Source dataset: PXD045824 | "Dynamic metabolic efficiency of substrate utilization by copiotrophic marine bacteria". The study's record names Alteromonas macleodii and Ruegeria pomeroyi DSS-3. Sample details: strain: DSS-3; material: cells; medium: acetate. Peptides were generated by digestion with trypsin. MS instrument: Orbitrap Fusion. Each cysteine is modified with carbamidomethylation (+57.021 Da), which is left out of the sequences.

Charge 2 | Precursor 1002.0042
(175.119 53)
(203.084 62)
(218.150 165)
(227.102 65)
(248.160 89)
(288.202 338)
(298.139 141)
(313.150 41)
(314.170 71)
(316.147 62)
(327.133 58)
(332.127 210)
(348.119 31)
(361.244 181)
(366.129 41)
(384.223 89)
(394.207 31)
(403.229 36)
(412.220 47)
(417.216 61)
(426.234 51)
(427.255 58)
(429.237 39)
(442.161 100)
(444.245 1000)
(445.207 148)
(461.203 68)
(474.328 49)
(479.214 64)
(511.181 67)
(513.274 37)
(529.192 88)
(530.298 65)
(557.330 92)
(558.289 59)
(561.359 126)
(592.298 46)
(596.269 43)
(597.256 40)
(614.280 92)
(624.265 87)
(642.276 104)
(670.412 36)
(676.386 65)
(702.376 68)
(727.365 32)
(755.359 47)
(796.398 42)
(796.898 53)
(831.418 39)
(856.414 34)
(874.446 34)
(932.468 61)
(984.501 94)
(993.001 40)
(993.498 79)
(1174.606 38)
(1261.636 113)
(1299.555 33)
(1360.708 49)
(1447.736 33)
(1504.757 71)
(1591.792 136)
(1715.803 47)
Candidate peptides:
  GPTGVSGSVSNKTEGLEDLR (confident, 99%)
Chemical formula: C82H139N25O33; Precursor mass error: -1.4 ppm; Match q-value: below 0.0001; From protein: Methylmalonyl-CoA mutase (SPO0368, Q5LXF8); Position in protein: 500-519; Organism: Ruegeria pomeroyi; Neutral mass: 2001.994 Da
Peaks accounted for: [(175.119, "y(1)+"), (288.202, "y(2)+"), (403.229, "y(3)+"), (702.376, "y(6)+"), (831.418, "y(7)+"), (932.468, "y(8)+"), (1174.606, "y(10)+"), (1261.636, "y(11)+"), (1360.708, "y(12)+"), (1447.736, "y(13)+"), (1504.757, "y(14)+"), (1591.792, "y(15)+"), (796.398, "y(15)++"), (874.446, "y(17)++"), (313.150, "b(4)+"), (412.220, "b(5)+"), (1715.803, "b(18)+"), (394.207, "b(5)-H2O+"), (727.365, "b(16)-H2O++"), (384.223, "a(5)+"), (993.001, "precursor-H2O++"), (993.498, "precursor-NH3++"), (796.898, "y(15)++ isotope")]